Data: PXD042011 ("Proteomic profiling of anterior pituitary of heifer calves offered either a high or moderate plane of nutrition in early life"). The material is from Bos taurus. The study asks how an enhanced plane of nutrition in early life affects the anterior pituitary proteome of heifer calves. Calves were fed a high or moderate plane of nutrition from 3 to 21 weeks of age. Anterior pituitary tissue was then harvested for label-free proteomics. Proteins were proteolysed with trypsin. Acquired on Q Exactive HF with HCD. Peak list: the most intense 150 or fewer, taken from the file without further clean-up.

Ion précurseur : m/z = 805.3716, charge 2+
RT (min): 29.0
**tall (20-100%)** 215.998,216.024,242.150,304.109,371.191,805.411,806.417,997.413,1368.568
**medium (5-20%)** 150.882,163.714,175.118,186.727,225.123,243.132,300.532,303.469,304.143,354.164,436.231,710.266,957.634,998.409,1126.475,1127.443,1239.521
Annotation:
242.150  b2
997.413  y8
371.191  b3
1368.568  y11
998.409  y8 isotope
1126.475  y9
243.132  int(EL)
1239.521  y10
175.118  y1
225.123  b2-NH3
354.164  b3-NH3
Top candidate: LQELEGTYEENER [0.90]
PTMs: none
Formula: C67H104N18O28
Theoretical neutral mass: 1608.7267 Da
Explained intensity: 37%
Protein: Laminin subunit beta-2 (LAMB2, E1BDK6)
Residues: 1756-1768
Taxon: Bos taurus
Measured neutral mass: 1608.729 Da
Stretches of unproven order: L1-Q2, G6-E12